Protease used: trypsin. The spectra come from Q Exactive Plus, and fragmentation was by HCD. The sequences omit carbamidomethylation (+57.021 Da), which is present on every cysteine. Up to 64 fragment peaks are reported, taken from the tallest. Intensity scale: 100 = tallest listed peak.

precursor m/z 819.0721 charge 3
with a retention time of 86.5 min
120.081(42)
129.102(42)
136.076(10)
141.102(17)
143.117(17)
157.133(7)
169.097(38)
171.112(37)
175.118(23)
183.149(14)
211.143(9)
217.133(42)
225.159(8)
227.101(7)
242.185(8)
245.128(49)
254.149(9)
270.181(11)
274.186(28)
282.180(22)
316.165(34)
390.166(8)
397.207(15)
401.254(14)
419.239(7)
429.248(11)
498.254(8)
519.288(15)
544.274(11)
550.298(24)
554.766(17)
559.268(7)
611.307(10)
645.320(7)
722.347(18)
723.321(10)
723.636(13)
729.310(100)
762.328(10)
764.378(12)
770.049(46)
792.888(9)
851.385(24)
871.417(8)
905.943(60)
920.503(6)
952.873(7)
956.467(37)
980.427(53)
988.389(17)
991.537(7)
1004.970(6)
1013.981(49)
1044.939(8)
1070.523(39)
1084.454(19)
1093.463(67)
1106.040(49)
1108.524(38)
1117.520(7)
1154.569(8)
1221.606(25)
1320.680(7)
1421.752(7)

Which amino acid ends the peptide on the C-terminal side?
Arginine, i.e. R.

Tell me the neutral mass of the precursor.
The calculation (m/z − 1.00728) × 3 returns 2454.194 Da.

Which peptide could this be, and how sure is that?
FPALDTPEYTVLKEEGDFEVR
Assignment confidence: confident, 99%
Competing matches: none

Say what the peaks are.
[(905.943, "y15++"), (980.427, "y8"), (1106.040, "y19++"), (1013.981, "y17++"), (245.128, "b2"), (770.049, "y20+++"), (217.133, "a2"), (120.081, "Imm-F"), (1070.523, "y18++"), (1108.524, "y9"), (169.097, "internal PA"), (956.467, "y16++"), (316.165, "b3"), (274.186, "y2"), (1221.606, "y10"), (851.385, "y7"), (550.298, "y4"), (175.118, "y1"), (282.180, "internal PAL"), (722.347, "y6"), (141.102, "internal PA-CO"), (554.766, "y9++"), (397.207, "internal PALD"), (401.254, "a4"), (429.248, "b4"), (544.274, "b5"), (611.307, "y10++"), (136.076, "Imm-Y"), (871.417, "b8"), (498.254, "internal PALDT"), (242.185, "internal LK"), (1154.569, "y20++"), (390.166, "internal PEY"), (1320.680, "y11"), (1117.520, "b10-H2O"), (227.101, "internal PE"), (645.320, "b6"), (1004.970, "y17-H2O++")]